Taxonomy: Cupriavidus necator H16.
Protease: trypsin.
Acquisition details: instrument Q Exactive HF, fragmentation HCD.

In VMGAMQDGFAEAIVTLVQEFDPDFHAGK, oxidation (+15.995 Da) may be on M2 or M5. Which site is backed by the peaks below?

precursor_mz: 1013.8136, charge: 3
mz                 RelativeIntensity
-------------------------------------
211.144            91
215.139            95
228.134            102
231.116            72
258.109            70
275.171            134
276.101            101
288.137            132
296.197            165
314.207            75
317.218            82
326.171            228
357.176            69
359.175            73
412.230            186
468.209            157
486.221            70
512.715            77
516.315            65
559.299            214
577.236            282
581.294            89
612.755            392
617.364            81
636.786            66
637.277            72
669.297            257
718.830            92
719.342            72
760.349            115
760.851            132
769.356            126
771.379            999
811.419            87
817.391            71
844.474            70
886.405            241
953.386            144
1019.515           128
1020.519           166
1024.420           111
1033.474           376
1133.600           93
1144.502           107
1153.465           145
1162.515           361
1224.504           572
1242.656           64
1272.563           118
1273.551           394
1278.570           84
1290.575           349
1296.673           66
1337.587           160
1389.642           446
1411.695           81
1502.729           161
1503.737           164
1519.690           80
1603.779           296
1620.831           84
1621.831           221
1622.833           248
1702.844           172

The modification sits at M5, so the peptide is VMGAM[Oxidation]QDGFAEAIVTLVQEFDPDFHAGK. M5, not M2, is consistent with b2 at 231.116, b3 at 288.137 and b4 at 359.175.

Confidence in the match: 0.99
Peak assignments:
TL internal	215.14
VQ internal	228.13
b2	231.12
QE internal	258.11
y3	275.17
M[Oxidation]Q internal	276.10
b3	288.14
IVT-H2O internal	296.20
IVT internal	314.21
VQE internal	357.18
b4	359.18
y4	412.23
y5	559.30
y11-H2O++	636.79
y11-NH3++	637.28
y7	771.38
y8	886.41
b9	953.39
b10	1024.42
y9	1033.47
y10-H2O	1144.50
b11	1153.47
y10	1162.52
b12	1224.50
y11-H2O	1272.56
y11-NH3	1273.55
y11	1290.58
b13	1337.59
y12	1389.64
y13	1502.73
y13 iso1	1503.74
b15-H2O	1519.69
y14	1603.78
y15	1702.84
Looks chimeric with: LLTNVANIGWYGLPLDYLDTWTAQIGK/3 at m/z 1012.53, with y3 317.22, y5 516.32, y6 617.36, y9 1019.52, y14 1620.83